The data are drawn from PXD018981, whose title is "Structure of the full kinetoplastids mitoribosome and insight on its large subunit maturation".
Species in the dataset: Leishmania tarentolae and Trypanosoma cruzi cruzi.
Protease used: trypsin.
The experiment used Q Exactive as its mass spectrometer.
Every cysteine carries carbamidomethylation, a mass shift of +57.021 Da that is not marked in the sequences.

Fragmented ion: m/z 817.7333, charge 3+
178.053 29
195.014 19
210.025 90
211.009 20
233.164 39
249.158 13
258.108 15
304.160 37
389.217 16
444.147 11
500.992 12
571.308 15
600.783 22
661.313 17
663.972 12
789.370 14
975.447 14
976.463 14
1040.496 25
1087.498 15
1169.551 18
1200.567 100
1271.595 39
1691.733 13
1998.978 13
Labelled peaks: 233.164 = a2 | 258.108 = int QE | 304.160 = y2 | 389.217 = b3 | 600.783 = y10 2+ | 661.313 = y5 | 789.370 = y6 | 975.447 = y7 | 1087.498 = y18-NH3 2+ | 1169.551 = y19 2+ | 1200.567 = y10 | 1271.595 = y11
Putative peptide: IFQEYIEEKAPGAWQLEDER (confidence 90%)
PTMs: none
Theoretical neutral mass: 2450.1754 Da
Backbone bonds with an ion: 8 of 19
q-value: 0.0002
Precursor neutral mass: 2450.178 Da
Residues the ladder does not order: F2-Q3, E4-K9, P11-A13, L16-D18, E19-R20